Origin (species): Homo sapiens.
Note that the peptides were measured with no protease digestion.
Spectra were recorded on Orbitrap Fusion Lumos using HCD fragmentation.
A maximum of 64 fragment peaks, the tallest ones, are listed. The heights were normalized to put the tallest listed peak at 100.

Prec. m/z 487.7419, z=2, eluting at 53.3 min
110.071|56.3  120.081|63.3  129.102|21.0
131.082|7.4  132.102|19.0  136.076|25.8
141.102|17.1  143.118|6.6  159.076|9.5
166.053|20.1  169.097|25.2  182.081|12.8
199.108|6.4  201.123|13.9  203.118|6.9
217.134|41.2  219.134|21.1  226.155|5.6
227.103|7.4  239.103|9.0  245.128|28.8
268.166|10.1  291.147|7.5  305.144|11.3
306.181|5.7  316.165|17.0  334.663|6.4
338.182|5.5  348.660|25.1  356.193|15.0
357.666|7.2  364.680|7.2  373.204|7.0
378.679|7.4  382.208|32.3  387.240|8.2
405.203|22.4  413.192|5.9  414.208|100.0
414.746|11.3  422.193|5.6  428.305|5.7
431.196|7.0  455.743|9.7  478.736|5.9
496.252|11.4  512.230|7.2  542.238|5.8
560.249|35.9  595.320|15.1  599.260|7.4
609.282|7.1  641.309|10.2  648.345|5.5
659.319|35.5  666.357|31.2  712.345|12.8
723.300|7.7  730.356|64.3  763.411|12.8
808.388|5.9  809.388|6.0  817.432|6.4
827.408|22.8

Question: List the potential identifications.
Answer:
- FPAVGM(ox)HSL (prob. 0.99)

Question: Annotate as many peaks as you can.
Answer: 414.208 -> y(8)^2+, 730.356 -> y(7), 120.081 -> immonium F, 110.071 -> immonium H, 217.134 -> a(2), 560.249 -> y(5), 659.319 -> y(6), 382.208 -> y(8)-64^2+, 666.357 -> y(7)-64, 245.128 -> b(2), 169.097 -> internal-PA, 827.408 -> y(8), 405.203 -> y(8)-18^2+, 219.134 -> y(2), 132.102 -> y(1), 141.102 -> internal-PA-28, 316.165 -> b(3), 595.320 -> y(6)-64, 356.193 -> y(3), 201.123 -> y(2)-18, 712.345 -> y(7)-18, 763.411 -> y(8)-64, 496.252 -> y(5)-64, 641.309 -> y(6)-18, 268.166 -> internal-PAV, 455.743 -> p-64^2+, 378.679 -> b(7)^2+, 609.282 -> internal-PAVGM(ox)H, 413.192 -> b(8)-18^2+, 478.736 -> p-18^2+, 542.238 -> y(5)-18, 422.193 -> b(8)^2+, 338.182 -> y(3)-18